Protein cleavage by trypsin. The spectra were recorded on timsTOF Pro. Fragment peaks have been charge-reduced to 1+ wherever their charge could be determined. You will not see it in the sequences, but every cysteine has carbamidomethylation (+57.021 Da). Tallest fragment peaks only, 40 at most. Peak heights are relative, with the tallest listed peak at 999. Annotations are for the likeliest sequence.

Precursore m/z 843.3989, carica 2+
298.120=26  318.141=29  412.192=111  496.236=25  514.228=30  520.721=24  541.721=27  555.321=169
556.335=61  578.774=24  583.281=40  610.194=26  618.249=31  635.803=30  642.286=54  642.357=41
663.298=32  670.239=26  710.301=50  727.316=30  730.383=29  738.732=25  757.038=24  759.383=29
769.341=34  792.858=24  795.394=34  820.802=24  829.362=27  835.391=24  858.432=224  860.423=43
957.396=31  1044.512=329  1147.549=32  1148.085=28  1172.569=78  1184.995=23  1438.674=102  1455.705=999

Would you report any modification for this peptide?
No.

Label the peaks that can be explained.
y5 at 555.32, y6 +S at 642.36, y8 +ES at 858.43, y9 +W at 1044.51, y10 +Q at 1172.57, y12 +PW at 1455.71, b4 at 514.23, b5 +Q at 642.29, b7 +WE at 957.40, y12-NH3 at 1438.67, int(PWQWE) at 727.32

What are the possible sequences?
TEPWQWESSPPSVR
Estimated confidence: 99%

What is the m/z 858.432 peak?
What appears at m/z 858.432 is y8, namely the last 8 residues (ESSPPSVR), charge 1+.